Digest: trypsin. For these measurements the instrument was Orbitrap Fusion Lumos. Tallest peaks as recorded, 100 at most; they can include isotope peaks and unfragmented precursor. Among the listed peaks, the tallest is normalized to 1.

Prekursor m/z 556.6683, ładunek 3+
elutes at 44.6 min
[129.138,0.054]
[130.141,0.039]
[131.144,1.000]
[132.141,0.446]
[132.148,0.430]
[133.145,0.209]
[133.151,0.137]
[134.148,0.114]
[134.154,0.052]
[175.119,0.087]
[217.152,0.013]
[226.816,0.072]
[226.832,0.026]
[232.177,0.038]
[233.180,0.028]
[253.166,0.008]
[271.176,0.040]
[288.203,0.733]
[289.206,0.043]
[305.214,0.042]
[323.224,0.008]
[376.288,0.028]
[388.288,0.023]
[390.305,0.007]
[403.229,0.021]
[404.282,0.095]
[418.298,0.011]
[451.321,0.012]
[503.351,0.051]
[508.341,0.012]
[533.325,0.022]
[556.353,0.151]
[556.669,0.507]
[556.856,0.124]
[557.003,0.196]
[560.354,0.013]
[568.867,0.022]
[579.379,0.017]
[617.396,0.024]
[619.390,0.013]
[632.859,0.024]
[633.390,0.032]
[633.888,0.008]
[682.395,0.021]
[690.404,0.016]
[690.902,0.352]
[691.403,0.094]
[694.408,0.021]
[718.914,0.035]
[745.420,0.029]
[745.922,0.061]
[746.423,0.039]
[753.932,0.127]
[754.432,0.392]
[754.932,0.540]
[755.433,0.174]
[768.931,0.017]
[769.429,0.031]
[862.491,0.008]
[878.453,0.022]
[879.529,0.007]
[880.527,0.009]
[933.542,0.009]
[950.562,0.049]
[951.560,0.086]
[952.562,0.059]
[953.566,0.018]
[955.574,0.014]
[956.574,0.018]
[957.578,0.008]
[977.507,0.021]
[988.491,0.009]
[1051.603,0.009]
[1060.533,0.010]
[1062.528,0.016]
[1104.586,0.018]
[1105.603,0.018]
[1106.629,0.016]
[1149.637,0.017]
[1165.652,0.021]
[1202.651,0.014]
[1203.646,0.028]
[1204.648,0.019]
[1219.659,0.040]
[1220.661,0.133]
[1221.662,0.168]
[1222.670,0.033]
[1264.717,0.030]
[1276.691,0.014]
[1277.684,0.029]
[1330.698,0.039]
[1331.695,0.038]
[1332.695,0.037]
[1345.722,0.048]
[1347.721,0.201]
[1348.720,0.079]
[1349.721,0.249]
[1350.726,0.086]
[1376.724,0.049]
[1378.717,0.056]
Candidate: (+304.21)-VVNSK(+304.21)EDIR (0.99)
Chemical formula: C60[13C]14H128N16[15N]4O22
Monoisotopic mass: 1666.9863 Da
Mass error: -1.9 ppm
Matched intensity: 56%
Cleavages seen: 7 of 8
Measured neutral mass: 1666.983 Da
Ions assigned: reporter (129.138) | reporter (130.141) | reporter (131.144) | reporter (132.141) | reporter (132.148) | reporter (133.145) | reporter (133.151) | reporter (134.148) | reporter (134.154) | y(1) (175.119) | y(2)-NH3 (271.176) | y(2) (288.203) | y(2) M+1 (289.206) | cleaved tag (305.214) | a(1) (376.288) | y(3) (403.229) | b(1) (404.282) | b(2) (503.351) | parent 3+ (556.669) | parent 3+ M+1 (557.003) | b(5)-NH3 2+ (560.354) | b(5) 2+ (568.867) | b(3) (617.396) | y(8) 2+ (632.859) | b(6) 2+ (633.390) | b(6) 2+ M+1 (633.888) | b(7)-NH3 2+ (682.395) | b(7) 2+ (690.902) | b(7) 2+ M+1 (691.403) | y(6) (1051.603) | y(7) (1165.652) | y(8) (1264.717)